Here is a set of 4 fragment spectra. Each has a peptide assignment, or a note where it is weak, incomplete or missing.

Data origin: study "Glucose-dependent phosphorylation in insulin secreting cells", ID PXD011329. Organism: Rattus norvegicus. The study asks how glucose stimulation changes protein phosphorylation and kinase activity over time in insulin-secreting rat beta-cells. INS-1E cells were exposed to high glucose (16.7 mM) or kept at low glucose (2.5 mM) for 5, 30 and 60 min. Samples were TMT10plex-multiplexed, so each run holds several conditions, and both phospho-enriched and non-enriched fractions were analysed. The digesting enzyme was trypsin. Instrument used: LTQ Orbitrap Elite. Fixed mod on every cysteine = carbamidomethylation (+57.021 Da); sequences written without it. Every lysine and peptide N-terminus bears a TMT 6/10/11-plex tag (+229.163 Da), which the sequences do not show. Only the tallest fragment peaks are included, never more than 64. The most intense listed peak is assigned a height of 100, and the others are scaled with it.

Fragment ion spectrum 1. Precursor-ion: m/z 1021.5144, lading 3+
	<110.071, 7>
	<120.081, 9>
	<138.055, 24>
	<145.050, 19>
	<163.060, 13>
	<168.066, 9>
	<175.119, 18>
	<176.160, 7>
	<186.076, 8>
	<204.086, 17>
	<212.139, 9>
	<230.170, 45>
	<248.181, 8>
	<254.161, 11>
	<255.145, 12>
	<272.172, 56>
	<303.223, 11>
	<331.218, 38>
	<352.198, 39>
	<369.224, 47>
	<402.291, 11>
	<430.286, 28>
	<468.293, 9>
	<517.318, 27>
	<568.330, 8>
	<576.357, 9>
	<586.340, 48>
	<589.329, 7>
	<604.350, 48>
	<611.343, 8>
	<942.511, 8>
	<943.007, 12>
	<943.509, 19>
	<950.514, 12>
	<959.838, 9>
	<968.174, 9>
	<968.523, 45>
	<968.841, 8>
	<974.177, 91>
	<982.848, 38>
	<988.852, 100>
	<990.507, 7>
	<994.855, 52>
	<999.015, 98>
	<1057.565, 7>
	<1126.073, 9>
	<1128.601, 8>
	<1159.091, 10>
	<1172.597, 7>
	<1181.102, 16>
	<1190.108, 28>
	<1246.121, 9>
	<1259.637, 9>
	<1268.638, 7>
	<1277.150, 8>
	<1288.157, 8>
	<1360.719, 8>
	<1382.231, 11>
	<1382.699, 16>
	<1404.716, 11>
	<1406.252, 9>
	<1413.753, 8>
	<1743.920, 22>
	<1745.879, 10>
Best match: TVSSPPTS[Phospho]PRPGSAATMASSTSNIVPPR (strong, 85%)
Neutral mass: 3061.521 Da | Residues the ladder does not order: P5-S8, P9-T16, S19-I24
Peak annotations:
	<110.071, 7> "?"
	<120.081, 9> "?"
	<138.055, 24> "?"
	<145.050, 19> "?"
	<163.060, 13> "?"
	<168.066, 9> "?"
	<175.119, 18> "y1"
	<176.160, 7> "?"
	<186.076, 8> "?"
	<204.086, 17> "?"
	<212.139, 9> "?"
	<230.170, 45> "whole tag"
	<248.181, 8> "?"
	<254.161, 11> "y2-H2O"
	<255.145, 12> "y2-NH3"
	<272.172, 56> "y2"
	<303.223, 11> "a1"
	<331.218, 38> "b1"
	<352.198, 39> "y3-NH3"
	<369.224, 47> "y3"
	<402.291, 11> "a2"
	<430.286, 28> "b2"
	<468.293, 9> "y4"
	<517.318, 27> "b3"
	<568.330, 8> "?"
	<576.357, 9> "a4"
	<586.340, 48> "b4-H2O"
	<589.329, 7> "?"
	<604.350, 48> "b4"
	<611.343, 8> "b10-H3PO4^2+"
	<942.511, 8> "?"
	<943.007, 12> "?"
	<943.509, 19> "?"
	<950.514, 12> "?"
	<959.838, 9> "?"
	<968.174, 9> "?"
	<968.523, 45> "b8-H3PO4"
	<968.841, 8> "?"
	<974.177, 91> "?"
	<982.848, 38> "?"
	<988.852, 100> "p-H3PO4^3+"
	<990.507, 7> "y20-NH3^2+"
	<994.855, 52> "?"
	<999.015, 98> "y20^2+"
	<1057.565, 7> "y10"
	<1126.073, 9> "?"
	<1128.601, 8> "y11"
	<1159.091, 10> "?"
	<1172.597, 7> "?"
	<1181.102, 16> "y24-H3PO4^2+"
	<1190.108, 28> "?"
	<1246.121, 9> "?"
	<1259.637, 9> "y12"
	<1268.638, 7> "?"
	<1277.150, 8> "?"
	<1288.157, 8> "?"
	<1360.719, 8> "?"
	<1382.231, 11> "?"
	<1382.699, 16> "?"
	<1404.716, 11> "?"
	<1406.252, 9> "?"
	<1413.753, 8> "?"
	<1743.920, 22> "?"
	<1745.879, 10> "?"

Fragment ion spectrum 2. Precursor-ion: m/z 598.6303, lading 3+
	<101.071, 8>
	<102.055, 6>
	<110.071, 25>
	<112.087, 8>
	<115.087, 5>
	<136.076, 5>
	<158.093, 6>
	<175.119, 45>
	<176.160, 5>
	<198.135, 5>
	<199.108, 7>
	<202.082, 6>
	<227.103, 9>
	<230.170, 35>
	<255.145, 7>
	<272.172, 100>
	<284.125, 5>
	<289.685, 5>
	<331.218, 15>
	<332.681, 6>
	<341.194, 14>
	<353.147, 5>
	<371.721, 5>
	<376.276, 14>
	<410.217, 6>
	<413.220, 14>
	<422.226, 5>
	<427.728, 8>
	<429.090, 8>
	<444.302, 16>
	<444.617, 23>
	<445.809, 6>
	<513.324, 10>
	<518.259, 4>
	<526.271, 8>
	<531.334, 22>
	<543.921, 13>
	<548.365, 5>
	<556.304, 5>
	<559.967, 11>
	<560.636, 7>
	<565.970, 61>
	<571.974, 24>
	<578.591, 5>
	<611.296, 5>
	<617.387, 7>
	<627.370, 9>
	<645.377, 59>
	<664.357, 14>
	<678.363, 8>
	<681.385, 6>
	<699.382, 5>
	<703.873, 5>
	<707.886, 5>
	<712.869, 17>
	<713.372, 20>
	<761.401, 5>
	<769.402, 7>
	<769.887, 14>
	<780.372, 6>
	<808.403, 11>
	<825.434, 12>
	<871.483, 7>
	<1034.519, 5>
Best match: TISNPEGSPSRS[Phospho]PR (strong, 95%)
Neutral mass: 1792.869 Da | Residues the ladder does not order: P5-R11
Peak annotations:
	<101.071, 8> "?"
	<102.055, 6> "Imm-E"
	<110.071, 25> "?"
	<112.087, 8> "Imm-R-NH3"
	<115.087, 5> "?"
	<136.076, 5> "?"
	<158.093, 6> "y1-NH3"
	<175.119, 45> "y1"
	<176.160, 5> "?"
	<198.135, 5> "?"
	<199.108, 7> "PE-CO internal"
	<202.082, 6> "SN internal"
	<227.103, 9> "PE internal"
	<230.170, 35> "whole tag"
	<255.145, 7> "y2-NH3"
	<272.172, 100> "y2"
	<284.125, 5> "PEG internal"
	<289.685, 5> "?"
	<331.218, 15> "b1"
	<332.681, 6> "?"
	<341.194, 14> "y3-H3PO4"
	<353.147, 5> "?"
	<371.721, 5> "?"
	<376.276, 14> "?"
	<410.217, 6> "?"
	<413.220, 14> "y8-H3PO4^2+"
	<422.226, 5> "?"
	<427.728, 8> "?"
	<429.090, 8> "?"
	<444.302, 16> "b2"
	<444.617, 23> "?"
	<445.809, 6> "?"
	<513.324, 10> "b3-H2O"
	<518.259, 4> "?"
	<526.271, 8> "y10-H3PO4^2+"
	<531.334, 22> "b3"
	<543.921, 13> "?"
	<548.365, 5> "?"
	<556.304, 5> "?"
	<559.967, 11> "?"
	<560.636, 7> "?"
	<565.970, 61> "p-H3PO4^3+"
	<571.974, 24> "?"
	<578.591, 5> "?"
	<611.296, 5> "?"
	<617.387, 7> "?"
	<627.370, 9> "b4-H2O"
	<645.377, 59> "b4"
	<664.357, 14> "?"
	<678.363, 8> "b11^2+"
	<681.385, 6> "y6-H3PO4"
	<699.382, 5> "?"
	<703.873, 5> "?"
	<707.886, 5> "?"
	<712.869, 17> "b12-H3PO4^2+"
	<713.372, 20> "b12-H3PO4^2+ iso1"
	<761.401, 5> "b13-H3PO4^2+"
	<769.402, 7> "?"
	<769.887, 14> "?"
	<780.372, 6> "?"
	<808.403, 11> "?"
	<825.434, 12> "y8-H3PO4"
	<871.483, 7> "?"
	<1034.519, 5> "?"

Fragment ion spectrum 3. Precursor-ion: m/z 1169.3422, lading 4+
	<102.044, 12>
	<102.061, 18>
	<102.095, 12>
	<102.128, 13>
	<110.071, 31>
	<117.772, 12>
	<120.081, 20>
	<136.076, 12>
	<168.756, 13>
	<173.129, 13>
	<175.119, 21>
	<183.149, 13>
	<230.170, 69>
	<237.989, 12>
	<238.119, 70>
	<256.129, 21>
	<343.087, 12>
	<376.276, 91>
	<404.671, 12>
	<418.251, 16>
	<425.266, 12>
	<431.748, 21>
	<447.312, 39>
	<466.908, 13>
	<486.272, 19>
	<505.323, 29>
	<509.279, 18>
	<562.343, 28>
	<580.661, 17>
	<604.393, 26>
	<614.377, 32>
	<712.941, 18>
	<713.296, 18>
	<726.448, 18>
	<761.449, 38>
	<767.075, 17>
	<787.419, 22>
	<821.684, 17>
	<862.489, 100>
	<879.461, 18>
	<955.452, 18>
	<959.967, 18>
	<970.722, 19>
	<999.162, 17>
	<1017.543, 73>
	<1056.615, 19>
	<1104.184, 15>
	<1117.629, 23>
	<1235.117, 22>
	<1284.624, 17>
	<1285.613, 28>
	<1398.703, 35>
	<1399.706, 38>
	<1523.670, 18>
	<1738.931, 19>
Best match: STPVFTPASLPIPSQPEFSHDIFIPS[Phospho]PSLEEPSNDVEK (very weak, 30%); or STPVFTPASLPIPS[Phospho]QPEFSHDIFIPSPSLEEPSNDVEK (very weak, 10%); or STPVFTPASLPIPSQPEFSHDIFIPSPS[Phospho]LEEPSNDVEK (very weak, 10%); or STPVFTPASLPIPSQPEFS[Phospho]HDIFIPSPSLEEPSNDVEK (very weak, 5%)
The peaks do not settle the modification site.
Neutral mass: 4673.340 Da
Peak annotations, taking the likeliest candidate:
	<102.044, 12> "?"
	<102.061, 18> "?"
	<102.095, 12> "?"
	<102.128, 13> "?"
	<110.071, 31> "Imm-H"
	<117.772, 12> "?"
	<120.081, 20> "Imm-F"
	<136.076, 12> "?"
	<168.756, 13> "?"
	<173.129, 13> "?"
	<175.119, 21> "?"
	<183.149, 13> "?"
	<230.170, 69> "whole tag"
	<237.989, 12> "?"
	<238.119, 70> "PAS-H2O internal"
	<256.129, 21> "PAS internal"
	<343.087, 12> "?"
	<376.276, 91> "y1"
	<404.671, 12> "?"
	<418.251, 16> "b2"
	<425.266, 12> "?"
	<431.748, 21> "?"
	<447.312, 39> "?"
	<466.908, 13> "?"
	<486.272, 19> "?"
	<505.323, 29> "y2"
	<509.279, 18> "y7^2+"
	<562.343, 28> "?"
	<580.661, 17> "?"
	<604.393, 26> "y3"
	<614.377, 32> "b4"
	<712.941, 18> "?"
	<713.296, 18> "PEFSHD internal"
	<726.448, 18> "?"
	<761.449, 38> "b5"
	<767.075, 17> "?"
	<787.419, 22> "?"
	<821.684, 17> "?"
	<862.489, 100> "b6"
	<879.461, 18> "?"
	<955.452, 18> "?"
	<959.967, 18> "?"
	<970.722, 19> "?"
	<999.162, 17> "?"
	<1017.543, 73> "y7"
	<1056.615, 19> "?"
	<1104.184, 15> "?"
	<1117.629, 23> "b9"
	<1235.117, 22> "?"
	<1284.624, 17> "?"
	<1285.613, 28> "?"
	<1398.703, 35> "?"
	<1399.706, 38> "?"
	<1523.670, 18> "?"
	<1738.931, 19> "?"

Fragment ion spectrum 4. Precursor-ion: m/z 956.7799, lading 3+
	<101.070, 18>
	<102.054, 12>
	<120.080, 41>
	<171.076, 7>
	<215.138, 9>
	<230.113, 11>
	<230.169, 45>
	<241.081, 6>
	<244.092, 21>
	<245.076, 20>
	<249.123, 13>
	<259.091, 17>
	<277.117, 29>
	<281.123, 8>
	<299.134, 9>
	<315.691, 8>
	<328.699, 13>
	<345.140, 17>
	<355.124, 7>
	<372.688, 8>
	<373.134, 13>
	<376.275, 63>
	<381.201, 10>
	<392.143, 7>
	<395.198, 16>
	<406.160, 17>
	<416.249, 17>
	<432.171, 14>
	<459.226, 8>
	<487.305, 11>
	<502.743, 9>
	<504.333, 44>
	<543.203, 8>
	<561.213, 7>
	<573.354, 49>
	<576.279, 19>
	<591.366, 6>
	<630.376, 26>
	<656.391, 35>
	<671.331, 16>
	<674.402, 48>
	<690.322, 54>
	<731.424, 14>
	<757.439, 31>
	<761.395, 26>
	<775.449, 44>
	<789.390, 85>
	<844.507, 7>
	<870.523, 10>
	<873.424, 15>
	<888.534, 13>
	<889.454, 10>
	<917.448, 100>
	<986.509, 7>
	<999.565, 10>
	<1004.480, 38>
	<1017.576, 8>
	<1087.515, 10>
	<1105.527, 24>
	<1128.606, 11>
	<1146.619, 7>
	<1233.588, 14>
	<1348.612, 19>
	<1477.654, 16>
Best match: WCNVQSTQDEFEELTTS[Phospho]QK (very strong, 98%)
Neutral mass: 2867.318 Da | Residues the ladder does not order: F11-E13
Peak annotations:
	<101.070, 18> "Imm-Q"
	<102.054, 12> "Imm-E"
	<120.080, 41> "Imm-F"
	<171.076, 7> "?"
	<215.138, 9> "LT internal"
	<230.113, 11> "TQ internal"
	<230.169, 45> "whole tag"
	<241.081, 6> "EE-H2O internal"
	<244.092, 21> "QD internal"
	<245.076, 20> "DE internal"
	<249.123, 13> "EF-CO internal"
	<259.091, 17> "EE internal"
	<277.117, 29> "EF internal"
	<281.123, 8> "?"
	<299.134, 9> "?"
	<315.691, 8> "?"
	<328.699, 13> "?"
	<345.140, 17> "TQD internal"
	<355.124, 7> "QDE-H2O internal"
	<372.688, 8> "?"
	<373.134, 13> "QDE internal"
	<376.275, 63> "y1"
	<381.201, 10> "?"
	<392.143, 7> "DEF internal"
	<395.198, 16> "?"
	<406.160, 17> "EFE internal"
	<416.249, 17> "b1"
	<432.171, 14> "STQD internal"
	<459.226, 8> "?"
	<487.305, 11> "y2-NH3"
	<502.743, 9> "?"
	<504.333, 44> "y2"
	<543.203, 8> "?"
	<561.213, 7> "?"
	<573.354, 49> "y3-H3PO4"
	<576.279, 19> "b2"
	<591.366, 6> "?"
	<630.376, 26> "?"
	<656.391, 35> "?"
	<671.331, 16> "y3"
	<674.402, 48> "y4-H3PO4"
	<690.322, 54> "b3"
	<731.424, 14> "?"
	<757.439, 31> "?"
	<761.395, 26> "a4"
	<775.449, 44> "y5-H3PO4"
	<789.390, 85> "b4"
	<844.507, 7> "?"
	<870.523, 10> "?"
	<873.424, 15> "y5"
	<888.534, 13> "y6-H3PO4"
	<889.454, 10> "a5"
	<917.448, 100> "b5"
	<986.509, 7> "y6"
	<999.565, 10> "?"
	<1004.480, 38> "b6"
	<1017.576, 8> "y7-H3PO4"
	<1087.515, 10> "b7-H2O"
	<1105.527, 24> "b7"
	<1128.606, 11> "?"
	<1146.619, 7> "y8-H3PO4"
	<1233.588, 14> "b8"
	<1348.612, 19> "b9"
	<1477.654, 16> "b10"